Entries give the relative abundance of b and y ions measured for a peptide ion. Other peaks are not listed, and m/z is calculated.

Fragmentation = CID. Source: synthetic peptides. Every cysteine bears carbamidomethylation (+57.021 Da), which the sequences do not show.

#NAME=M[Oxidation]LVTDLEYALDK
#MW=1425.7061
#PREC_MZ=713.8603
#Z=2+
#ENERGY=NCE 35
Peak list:
(261.127 19) <b2>
(262.140 7) <y2>
(360.195 49) <b3>
(375.224 6) <y3>
(426.229 2) <y7^2+>
(446.261 9) <y4>
(461.243 5) <b4>
(534.266 2) <y9^2+>
(576.270 8) <b5>
(583.801 8) <y10^2+>
(609.324 15) <y5>
(640.343 5) <y11^2+>
(689.354 9) <b6>
(738.367 15) <y6>
(818.396 8) <b7>
(851.451 15) <y7>
(966.478 20) <y8>
(981.460 4) <b8>
(1052.497 5) <b9>
(1067.526 100) <y9>
(1165.581 5) <b10>
(1166.594 47) <y10>
(1279.678 3) <y11>
(1280.608 4) <b11>

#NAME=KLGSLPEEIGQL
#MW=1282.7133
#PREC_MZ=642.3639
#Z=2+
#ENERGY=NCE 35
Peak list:
(242.186 7) <b2>
(260.160 5) <y2>
(299.208 7) <b3>
(317.182 15) <y3>
(386.240 9) <b4>
(427.735 2) <b8^2+>
(430.266 11) <y4>
(484.277 7) <b9^2+>
(499.324 100) <b5>
(512.787 6) <b10^2+>
(559.309 17) <y5>
(576.817 43) <b11^2+>
(596.377 4) <b6>
(688.351 2) <y6>
(725.419 12) <b7>
(785.404 92) <y7>
(854.462 37) <b8>
(898.488 9) <y8>
(967.546 89) <b9>
(985.520 2) <y9>
(1024.567 27) <b10>
(1042.542 6) <y10>
(1152.626 5) <b11>

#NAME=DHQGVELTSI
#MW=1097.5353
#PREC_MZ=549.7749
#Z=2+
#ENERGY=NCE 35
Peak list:
(219.134 51) <y2>
(253.093 4) <b2>
(320.182 31) <y3>
(381.152 1) <b3>
(390.188 4) <b7^2+>
(433.266 15) <y4>
(440.712 21) <b8^2+>
(484.228 51) <b9^2+>
(537.242 34) <b5>
(562.308 15) <y5>
(666.284 24) <b6>
(779.368 66) <b7>
(846.457 3) <y8>
(880.416 100) <b8>
(967.448 25) <b9>

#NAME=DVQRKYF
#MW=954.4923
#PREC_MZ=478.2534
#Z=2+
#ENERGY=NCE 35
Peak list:
(166.086 15) <y1>
(215.103 3) <b2>
(329.150 24) <y2>
(343.161 1) <b3>
(371.206 16) <y5^2+>
(395.714 100) <b6^2+>
(420.740 77) <y6^2+>
(457.245 7) <y3>
(499.262 5) <b4>
(613.346 6) <y4>
(627.357 43) <b5>
(741.404 15) <y5>
(790.421 28) <b6>

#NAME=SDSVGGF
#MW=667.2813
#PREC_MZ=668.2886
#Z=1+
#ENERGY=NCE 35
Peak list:
(203.066 7) <b2>
(223.108 8) <y2>
(280.129 15) <y3>
(290.098 14) <b3>
(379.198 39) <y4>
(389.167 48) <b4>
(446.188 65) <b5>
(466.230 61) <y5>
(503.210 100) <b6>
(581.257 8) <y6>

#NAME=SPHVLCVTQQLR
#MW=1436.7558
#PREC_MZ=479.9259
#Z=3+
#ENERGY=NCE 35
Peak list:
(175.119 7) <y1>
(185.092 6) <b2>
(208.634 2) <y3^2+>
(272.664 7) <y4^2+>
(288.203 20) <y2>
(322.151 2) <b3>
(323.188 51) <y5^2+>
(347.671 25) <b6^2+>
(372.722 10) <y6^2+>
(397.205 67) <b7^2+>
(416.262 43) <y3>
(421.219 2) <b4>
(447.729 79) <b8^2+>
(452.737 15) <y7^2+>
(509.279 4) <y8^2+>
(511.758 16) <b9^2+>
(534.303 11) <b5>
(544.320 100) <y4>
(558.813 2) <y9^2+>
(575.787 28) <b10^2+>
(627.343 9) <y10^2+>
(632.329 20) <b11^2+>
(645.368 90) <y5>
(694.334 23) <b6>
(744.436 14) <y6>
(793.403 33) <b7>
(894.450 5) <b8>

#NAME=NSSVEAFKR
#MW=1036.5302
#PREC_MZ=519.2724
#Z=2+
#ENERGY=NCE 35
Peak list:
(175.119 23) <y1>
(202.082 21) <b2>
(261.163 5) <y4^2+>
(289.114 11) <b3>
(303.214 11) <y2>
(325.685 7) <y5^2+>
(375.219 11) <y6^2+>
(388.183 10) <b4>
(418.735 66) <y7^2+>
(432.217 15) <b8^2+>
(450.282 41) <y3>
(462.251 84) <y8^2+>
(521.319 3) <y4>
(588.262 5) <b6>
(650.362 100) <y5>
(735.331 10) <b7>
(749.430 59) <y6>
(836.462 62) <y7>
(863.426 8) <b8>
(923.495 5) <y8>

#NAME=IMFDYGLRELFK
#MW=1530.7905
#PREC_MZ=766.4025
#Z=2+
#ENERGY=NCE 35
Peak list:
(245.132 11) <b2>
(294.181 18) <y2>
(392.200 5) <b3>
(407.265 11) <y3>
(431.761 1) <y7^2+>
(507.227 19) <b4>
(513.293 51) <y8^2+>
(536.308 7) <y4>
(563.273 8) <b9^2+>
(570.806 6) <y9^2+>
(619.816 5) <b10^2+>
(644.340 100) <y10^2+>
(670.291 7) <b5>
(692.409 17) <y5>
(693.350 9) <b11^2+>
(709.860 62) <y11^2+>
(727.312 5) <b6>
(805.493 8) <y6>
(840.396 2) <b7>
(862.515 43) <y7>
(996.497 13) <b8>
(1025.578 95) <y8>
(1125.540 31) <b9>
(1140.605 26) <y9>
(1238.624 61) <b10>
(1287.673 41) <y10>
(1385.692 46) <b11>
(1418.714 3) <y11>

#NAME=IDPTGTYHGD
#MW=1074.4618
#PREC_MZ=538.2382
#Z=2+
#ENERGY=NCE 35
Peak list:
(229.118 10) <b2>
(424.183 100) <y8^2+>
(427.219 1) <b4>
(471.719 5) <b9^2+>
(481.696 4) <y9^2+>
(484.240 2) <b5>
(491.188 1) <y4>
(585.288 2) <b6>
(649.258 3) <y6>
(750.305 2) <y7>
(847.358 24) <y8>

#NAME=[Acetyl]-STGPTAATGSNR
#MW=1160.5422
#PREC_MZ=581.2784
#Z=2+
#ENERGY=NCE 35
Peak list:
(175.119 4) <y1>
(288.119 4) <b3>
(289.162 7) <y2>
(303.154 1) <y6^2+>
(338.672 2) <y7^2+>
(376.194 12) <y3>
(385.172 3) <b4>
(389.196 5) <y8^2+>
(433.215 45) <y4>
(437.723 18) <y9^2+>
(466.233 19) <y10^2+>
(486.219 12) <b5>
(516.757 100) <y11^2+>
(534.263 43) <y5>
(557.257 40) <b6>
(605.300 94) <y6>
(628.294 31) <b7>
(676.337 14) <y7>
(729.341 35) <b8>
(777.385 5) <y8>
(786.363 6) <b9>
(873.395 10) <b10>
(874.438 26) <y9>
(931.459 4) <y10>
(987.438 4) <b11>

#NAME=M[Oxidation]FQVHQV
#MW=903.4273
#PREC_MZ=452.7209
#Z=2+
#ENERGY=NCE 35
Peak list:
(246.145 11) <y2>
(295.111 51) <b2>
(305.669 4) <y5^2+>
(330.152 4) <b5^2+>
(379.203 2) <y6^2+>
(383.204 100) <y3>
(394.181 100) <b6^2+>
(423.170 55) <b3>
(482.272 71) <y4>
(522.238 42) <b4>
(610.331 78) <y5>
(659.297 20) <b5>
(757.399 11) <y6>
(787.356 11) <b6>

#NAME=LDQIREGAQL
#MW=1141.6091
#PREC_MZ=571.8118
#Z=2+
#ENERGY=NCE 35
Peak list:
(229.118 3) <b2>
(260.160 10) <y2>
(313.685 2) <b5^2+>
(331.198 3) <y3>
(337.185 1) <y6^2+>
(357.177 9) <b3>
(378.206 3) <b6^2+>
(388.219 7) <y4>
(393.727 2) <y7^2+>
(406.717 4) <b7^2+>
(442.235 8) <b8^2+>
(457.756 21) <y8^2+>
(470.261 5) <b4>
(506.265 84) <b9^2+>
(515.270 100) <y9^2+>
(517.262 7) <y5>
(626.362 13) <b5>
(673.363 7) <y6>
(755.405 6) <b6>
(786.447 5) <y7>
(812.426 34) <b7>
(883.463 97) <b8>
(914.505 5) <y8>
(1011.522 3) <b9>
(1029.532 1) <y9>

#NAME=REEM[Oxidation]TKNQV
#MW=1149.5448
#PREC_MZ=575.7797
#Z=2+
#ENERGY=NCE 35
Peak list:
(286.151 7) <b2>
(295.169 7) <y5^2+>
(360.188 23) <y3>
(415.194 40) <b3>
(453.211 10) <b7^2+>
(488.283 17) <y4>
(497.729 37) <y8^2+>
(517.240 70) <b8^2+>
(562.229 40) <b4>
(663.277 30) <b5>
(736.366 7) <y6>
(791.372 100) <b6>
(905.415 7) <b7>
(994.451 3) <y8>

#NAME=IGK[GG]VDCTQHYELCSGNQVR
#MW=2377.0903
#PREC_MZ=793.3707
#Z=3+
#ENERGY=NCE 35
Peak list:
(258.648 1) <y4^2+>
(274.187 1) <y2>
(314.177 2) <b5^2+>
(330.675 1) <y6^2+>
(402.246 2) <y3>
(410.690 2) <y7^2+>
(413.251 26) <b3>
(444.716 2) <b7^2+>
(467.232 4) <y8^2+>
(508.745 2) <b8^2+>
(512.319 19) <b4>
(516.289 5) <y4>
(531.753 2) <y9^2+>
(573.310 14) <y5>
(577.275 8) <b9^2+>
(613.285 5) <y10^2+>
(627.346 12) <b5>
(658.806 10) <b10^2+>
(660.342 29) <y6>
(681.815 19) <y11^2+>
(723.328 31) <b11^2+>
(745.844 4) <y12^2+>
(779.870 22) <b12^2+>
(787.377 1) <b6>
(796.368 1) <y13^2+>
(820.373 29) <y7>
(859.885 11) <b13^2+>
(876.383 39) <y14^2+>
(888.424 4) <b7>
(903.401 10) <b14^2+>
(933.457 80) <y8>
(983.431 100) <y16^2+>
(988.933 3) <b16^2+>
(1016.483 5) <b8>
(1052.962 6) <b17^2+>
(1062.500 19) <y9>
(1102.497 7) <b18^2+>
(1104.500 9) <y17^2+>
(1133.010 25) <y18^2+>
(1153.542 2) <b9>
(1225.563 12) <y10>
(1362.622 1) <y11>
(1445.648 1) <b11>